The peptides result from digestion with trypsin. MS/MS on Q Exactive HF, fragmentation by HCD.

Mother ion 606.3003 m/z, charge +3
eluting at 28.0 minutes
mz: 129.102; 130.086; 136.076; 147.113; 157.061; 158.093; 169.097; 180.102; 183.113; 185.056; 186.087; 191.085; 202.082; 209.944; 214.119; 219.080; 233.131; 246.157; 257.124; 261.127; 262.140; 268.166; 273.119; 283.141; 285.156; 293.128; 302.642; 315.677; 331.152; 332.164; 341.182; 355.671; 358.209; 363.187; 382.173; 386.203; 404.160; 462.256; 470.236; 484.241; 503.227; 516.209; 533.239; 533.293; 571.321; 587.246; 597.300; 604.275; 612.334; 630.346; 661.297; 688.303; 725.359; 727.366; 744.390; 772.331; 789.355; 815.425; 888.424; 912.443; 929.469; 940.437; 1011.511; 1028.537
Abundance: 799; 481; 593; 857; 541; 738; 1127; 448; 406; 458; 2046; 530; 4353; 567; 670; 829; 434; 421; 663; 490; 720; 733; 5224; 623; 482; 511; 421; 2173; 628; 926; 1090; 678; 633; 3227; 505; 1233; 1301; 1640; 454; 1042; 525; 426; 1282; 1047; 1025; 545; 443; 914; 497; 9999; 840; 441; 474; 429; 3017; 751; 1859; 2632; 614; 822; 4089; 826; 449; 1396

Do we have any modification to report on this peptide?
Yes, oxidation on M5.

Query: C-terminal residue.
The residue is lysine (K).

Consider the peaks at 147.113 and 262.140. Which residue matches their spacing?
The spacing comes out at 115.027. That corresponds to aspartate (D), residue mass 115.027.

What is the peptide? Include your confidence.
SNAIM(ox)AGQVNANPAVTDK
Confidence: 99%

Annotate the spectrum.
147.113 y1 | 262.140 y2 | 363.187 y3 | 462.256 y4 | 533.293 y5 | 630.346 y6 | 315.677 y6++ | 744.390 y7 | 815.425 y8 | 929.469 y9 | 1028.537 y10 | 202.082 b2 | 273.119 b3 | 386.203 b4 | 533.239 b5 | 604.275 b6 | 661.297 b7 | 789.355 b8 | 888.424 b9 | 129.102 y1-H2O | 130.086 y1-NH3 | 612.334 y6-H2O | 727.366 y7-NH3 | 912.443 y9-NH3 | 1011.511 y10-NH3 | 185.056 b2-NH3 | 516.209 b5-NH3 | 587.246 b6-NH3 | 597.300 b7-CH4SO | 725.359 b8-CH4SO | 772.331 b8-NH3 | 358.209 a4 | 158.093 NA-CO internal | 169.097 PA internal | 186.087 NA internal | 191.085 M(ox)A-CO internal | 214.119 VN internal | 219.080 M(ox)A internal | 233.131 IM(ox)-CO internal | 257.124 AGQ internal | 261.127 IM(ox) internal | 268.166 PAV internal | 283.141 ANP internal | 285.156 GQV internal | 332.164 AIM(ox) internal | 404.160 M(ox)AGQ internal | 484.241 PAVTD internal

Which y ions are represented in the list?
y1, y2, y3, y4, y5, y6, y7, y8, y9 and y10.

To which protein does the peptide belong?
C-type cytochrome (H16_A1121, Q0KCK9), residues 85 to 102.

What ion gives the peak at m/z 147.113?
Identity of m/z 147.113: y1 - the last residue (K), charge 1+.

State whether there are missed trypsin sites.
No missed sites.